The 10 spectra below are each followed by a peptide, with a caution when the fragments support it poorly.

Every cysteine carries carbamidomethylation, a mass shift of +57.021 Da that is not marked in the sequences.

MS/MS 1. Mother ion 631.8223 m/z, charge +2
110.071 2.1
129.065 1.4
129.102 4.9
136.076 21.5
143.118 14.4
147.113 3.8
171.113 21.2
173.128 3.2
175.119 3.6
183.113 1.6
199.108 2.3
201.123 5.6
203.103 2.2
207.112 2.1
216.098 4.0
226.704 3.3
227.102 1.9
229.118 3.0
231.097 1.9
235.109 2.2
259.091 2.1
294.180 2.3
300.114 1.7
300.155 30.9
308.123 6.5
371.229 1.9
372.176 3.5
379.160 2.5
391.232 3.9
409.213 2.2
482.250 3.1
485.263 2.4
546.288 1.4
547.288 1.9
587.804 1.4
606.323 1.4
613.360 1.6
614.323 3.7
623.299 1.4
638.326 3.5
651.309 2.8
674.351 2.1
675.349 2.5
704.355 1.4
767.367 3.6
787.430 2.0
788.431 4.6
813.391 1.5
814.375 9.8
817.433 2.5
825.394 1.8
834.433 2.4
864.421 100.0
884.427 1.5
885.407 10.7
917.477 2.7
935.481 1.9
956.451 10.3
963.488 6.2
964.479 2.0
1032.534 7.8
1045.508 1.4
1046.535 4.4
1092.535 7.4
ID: unidentified

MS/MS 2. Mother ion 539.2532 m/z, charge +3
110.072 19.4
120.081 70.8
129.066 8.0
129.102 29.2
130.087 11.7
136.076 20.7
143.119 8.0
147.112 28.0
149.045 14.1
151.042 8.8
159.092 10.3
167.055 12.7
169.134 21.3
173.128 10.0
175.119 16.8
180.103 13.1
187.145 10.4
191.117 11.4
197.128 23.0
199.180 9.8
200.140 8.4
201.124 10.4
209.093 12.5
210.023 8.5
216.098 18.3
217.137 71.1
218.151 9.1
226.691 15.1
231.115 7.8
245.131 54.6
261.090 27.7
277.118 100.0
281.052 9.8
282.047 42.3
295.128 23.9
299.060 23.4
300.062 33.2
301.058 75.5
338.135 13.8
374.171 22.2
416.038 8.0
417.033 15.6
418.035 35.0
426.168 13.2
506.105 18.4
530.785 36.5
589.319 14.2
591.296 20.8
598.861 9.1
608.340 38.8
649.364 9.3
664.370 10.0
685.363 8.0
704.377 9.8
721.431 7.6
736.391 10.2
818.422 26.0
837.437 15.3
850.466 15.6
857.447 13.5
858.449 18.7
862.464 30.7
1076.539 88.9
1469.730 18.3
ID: no peptide assigned

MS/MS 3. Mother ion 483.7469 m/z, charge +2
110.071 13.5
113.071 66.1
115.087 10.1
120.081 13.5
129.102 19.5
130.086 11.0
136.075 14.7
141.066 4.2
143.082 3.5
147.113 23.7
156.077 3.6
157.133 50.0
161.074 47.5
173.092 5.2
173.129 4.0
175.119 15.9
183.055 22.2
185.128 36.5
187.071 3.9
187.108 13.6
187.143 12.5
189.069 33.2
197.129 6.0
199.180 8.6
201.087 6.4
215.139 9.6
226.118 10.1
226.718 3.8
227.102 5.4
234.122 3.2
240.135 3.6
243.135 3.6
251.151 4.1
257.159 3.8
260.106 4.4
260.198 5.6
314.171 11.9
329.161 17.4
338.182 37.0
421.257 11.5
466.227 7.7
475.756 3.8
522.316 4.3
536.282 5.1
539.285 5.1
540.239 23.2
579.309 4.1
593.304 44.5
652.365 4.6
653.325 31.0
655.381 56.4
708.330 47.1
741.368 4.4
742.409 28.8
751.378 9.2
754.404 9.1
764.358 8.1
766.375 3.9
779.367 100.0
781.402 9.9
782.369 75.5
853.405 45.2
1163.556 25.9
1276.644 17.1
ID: LAELSDYR (95%)
Stretches of unproven order: S5-D6
Peak labels: 175.119 y(1) | 338.182 y(2) | 540.239 y(4) | 653.325 y(5) | 782.369 y(6) | 853.405 y(7) | 185.128 b(2) | 314.171 b(3) | 764.358 y(6)-H2O | 157.133 a(2) | 136.075 immonium Y

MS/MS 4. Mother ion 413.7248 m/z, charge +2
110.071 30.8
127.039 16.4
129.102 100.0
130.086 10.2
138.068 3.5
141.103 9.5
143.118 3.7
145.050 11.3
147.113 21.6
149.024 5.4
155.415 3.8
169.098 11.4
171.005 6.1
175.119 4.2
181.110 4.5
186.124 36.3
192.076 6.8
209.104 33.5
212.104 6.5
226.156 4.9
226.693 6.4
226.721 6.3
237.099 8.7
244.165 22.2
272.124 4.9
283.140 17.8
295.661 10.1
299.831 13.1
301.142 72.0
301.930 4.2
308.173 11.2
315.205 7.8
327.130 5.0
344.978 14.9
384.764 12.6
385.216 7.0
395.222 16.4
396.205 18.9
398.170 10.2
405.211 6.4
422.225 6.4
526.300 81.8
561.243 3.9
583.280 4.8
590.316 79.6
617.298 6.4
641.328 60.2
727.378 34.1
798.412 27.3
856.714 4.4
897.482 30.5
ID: GKDPNAPK (95%)
Stretches of unproven order: P4-N5
Peak labels: 147.113 y(1) | 244.165 y(2) | 315.205 y(3) | 526.300 y(5) | 641.328 y(6) | 385.216 y(7)²⁺ | 186.124 b(2) | 583.280 b(6) | 129.102 y(1)-H2O | 130.086 y(1)-NH3 | 226.156 y(2)-H2O | 169.098 b(2)-NH3 | 283.140 b(3)-H2O | 405.211 p-NH3²⁺ | 327.130 DPN internal | 398.170 DPNA internal

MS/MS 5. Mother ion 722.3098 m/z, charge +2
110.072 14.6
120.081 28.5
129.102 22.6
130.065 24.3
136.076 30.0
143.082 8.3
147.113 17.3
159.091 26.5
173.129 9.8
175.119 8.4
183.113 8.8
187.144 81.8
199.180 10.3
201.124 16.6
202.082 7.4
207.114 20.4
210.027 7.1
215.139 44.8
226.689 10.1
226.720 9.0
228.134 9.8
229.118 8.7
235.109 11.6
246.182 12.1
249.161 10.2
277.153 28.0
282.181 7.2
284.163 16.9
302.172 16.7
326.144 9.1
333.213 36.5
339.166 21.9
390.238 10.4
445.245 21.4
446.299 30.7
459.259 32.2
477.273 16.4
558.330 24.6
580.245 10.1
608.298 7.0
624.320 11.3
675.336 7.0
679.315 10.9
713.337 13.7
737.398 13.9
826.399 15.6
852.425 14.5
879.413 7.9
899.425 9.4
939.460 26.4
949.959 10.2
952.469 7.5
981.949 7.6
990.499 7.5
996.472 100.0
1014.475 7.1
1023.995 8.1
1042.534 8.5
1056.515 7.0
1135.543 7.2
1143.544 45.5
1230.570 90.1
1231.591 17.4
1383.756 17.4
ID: unassigned

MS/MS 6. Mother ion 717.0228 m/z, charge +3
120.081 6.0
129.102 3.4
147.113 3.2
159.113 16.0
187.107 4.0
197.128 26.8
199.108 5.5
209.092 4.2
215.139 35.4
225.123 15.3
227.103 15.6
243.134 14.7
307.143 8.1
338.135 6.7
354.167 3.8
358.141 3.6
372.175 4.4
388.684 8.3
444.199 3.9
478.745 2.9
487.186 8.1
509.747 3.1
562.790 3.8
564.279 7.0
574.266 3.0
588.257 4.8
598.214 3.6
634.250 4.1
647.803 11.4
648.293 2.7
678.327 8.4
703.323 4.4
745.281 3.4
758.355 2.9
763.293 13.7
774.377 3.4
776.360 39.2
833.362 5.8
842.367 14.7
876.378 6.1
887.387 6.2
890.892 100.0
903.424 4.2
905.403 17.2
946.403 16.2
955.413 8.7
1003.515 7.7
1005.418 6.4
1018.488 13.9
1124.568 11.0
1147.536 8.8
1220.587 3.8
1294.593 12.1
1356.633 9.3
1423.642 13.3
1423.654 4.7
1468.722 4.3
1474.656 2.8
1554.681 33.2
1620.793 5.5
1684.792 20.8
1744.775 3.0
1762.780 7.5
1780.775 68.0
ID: no peptide assigned

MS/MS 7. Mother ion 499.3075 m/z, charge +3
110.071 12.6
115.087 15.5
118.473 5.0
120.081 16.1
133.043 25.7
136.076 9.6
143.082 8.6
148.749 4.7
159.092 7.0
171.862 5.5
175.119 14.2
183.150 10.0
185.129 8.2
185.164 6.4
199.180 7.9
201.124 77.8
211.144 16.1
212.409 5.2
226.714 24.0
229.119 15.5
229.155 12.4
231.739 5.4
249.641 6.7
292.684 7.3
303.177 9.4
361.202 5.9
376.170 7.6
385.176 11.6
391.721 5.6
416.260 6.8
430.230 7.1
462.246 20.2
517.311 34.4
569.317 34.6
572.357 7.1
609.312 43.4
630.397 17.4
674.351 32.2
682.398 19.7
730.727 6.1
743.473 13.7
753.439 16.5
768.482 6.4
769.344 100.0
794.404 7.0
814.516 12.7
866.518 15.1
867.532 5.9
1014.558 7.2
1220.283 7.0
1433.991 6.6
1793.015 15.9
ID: AGSRKRPLTLLQR (55%)
Peak labels: 175.119 y(1) | 303.177 y(2) | 416.260 y(3) | 630.397 y(5) | 743.473 y(6) | 753.439 b(7) | 866.518 b(8)

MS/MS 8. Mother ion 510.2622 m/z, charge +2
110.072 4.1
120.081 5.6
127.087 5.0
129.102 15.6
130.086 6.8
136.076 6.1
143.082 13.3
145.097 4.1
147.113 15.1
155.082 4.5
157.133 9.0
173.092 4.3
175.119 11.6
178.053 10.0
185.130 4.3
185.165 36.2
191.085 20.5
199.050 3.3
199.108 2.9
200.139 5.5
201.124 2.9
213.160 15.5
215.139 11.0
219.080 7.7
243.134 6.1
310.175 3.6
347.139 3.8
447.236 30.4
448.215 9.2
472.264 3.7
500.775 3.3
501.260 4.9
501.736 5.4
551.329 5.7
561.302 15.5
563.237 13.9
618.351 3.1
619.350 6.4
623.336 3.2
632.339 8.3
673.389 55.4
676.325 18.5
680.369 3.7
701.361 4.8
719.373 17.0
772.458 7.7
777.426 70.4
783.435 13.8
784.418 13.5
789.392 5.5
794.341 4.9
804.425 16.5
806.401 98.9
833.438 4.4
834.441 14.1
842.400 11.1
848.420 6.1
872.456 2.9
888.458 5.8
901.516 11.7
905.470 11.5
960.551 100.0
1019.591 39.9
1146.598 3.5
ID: SMQPGTSLAK (55%)
Peak labels: 147.113 y(1) | 673.389 y(7) | 219.080 b(2) | 347.139 b(3) | 129.102 y(1)-H2O | 130.086 y(1)-NH3 | 200.139 y(2)-H2O | 201.124 y(2)-NH3 | 783.435 y(8)-H2O | 784.418 y(8)-NH3 | 191.085 a(2) | 501.260 p-H2O²⁺

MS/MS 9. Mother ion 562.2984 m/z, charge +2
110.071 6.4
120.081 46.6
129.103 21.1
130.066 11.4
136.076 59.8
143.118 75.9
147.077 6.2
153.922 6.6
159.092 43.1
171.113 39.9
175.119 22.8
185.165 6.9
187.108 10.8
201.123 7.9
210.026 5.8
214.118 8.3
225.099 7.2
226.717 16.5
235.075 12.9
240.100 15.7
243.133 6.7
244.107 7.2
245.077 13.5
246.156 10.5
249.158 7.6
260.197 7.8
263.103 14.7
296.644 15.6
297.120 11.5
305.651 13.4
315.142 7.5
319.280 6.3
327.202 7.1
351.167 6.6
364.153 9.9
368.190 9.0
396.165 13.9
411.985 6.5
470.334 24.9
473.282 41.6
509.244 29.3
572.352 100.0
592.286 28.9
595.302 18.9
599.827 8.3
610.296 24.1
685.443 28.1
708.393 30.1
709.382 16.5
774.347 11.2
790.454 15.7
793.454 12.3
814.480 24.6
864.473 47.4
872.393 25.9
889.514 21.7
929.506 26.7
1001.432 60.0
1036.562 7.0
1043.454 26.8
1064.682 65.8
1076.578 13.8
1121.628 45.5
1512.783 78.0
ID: none found

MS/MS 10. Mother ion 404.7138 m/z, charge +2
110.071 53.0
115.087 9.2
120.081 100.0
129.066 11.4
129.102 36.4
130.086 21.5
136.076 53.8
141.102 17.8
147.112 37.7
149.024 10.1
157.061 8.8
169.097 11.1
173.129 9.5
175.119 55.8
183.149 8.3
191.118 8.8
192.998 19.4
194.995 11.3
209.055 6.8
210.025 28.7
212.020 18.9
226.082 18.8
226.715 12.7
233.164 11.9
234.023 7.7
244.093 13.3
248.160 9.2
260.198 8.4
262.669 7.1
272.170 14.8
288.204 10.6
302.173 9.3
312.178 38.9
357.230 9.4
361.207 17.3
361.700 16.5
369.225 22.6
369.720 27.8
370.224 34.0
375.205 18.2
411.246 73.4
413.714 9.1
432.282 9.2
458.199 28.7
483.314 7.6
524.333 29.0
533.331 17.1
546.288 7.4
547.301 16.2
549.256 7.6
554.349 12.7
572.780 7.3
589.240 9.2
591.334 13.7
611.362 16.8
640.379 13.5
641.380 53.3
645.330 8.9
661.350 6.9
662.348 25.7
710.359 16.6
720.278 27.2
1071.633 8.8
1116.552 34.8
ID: none found

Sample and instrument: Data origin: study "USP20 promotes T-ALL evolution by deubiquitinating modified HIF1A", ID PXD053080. The material is from Homo sapiens. Peptides were produced with trypsin as the protease. Acquired on Orbitrap Exploris 480. Peaks come from MaxQuant's processed lists, in which most multiply charged fragments are given as 1+.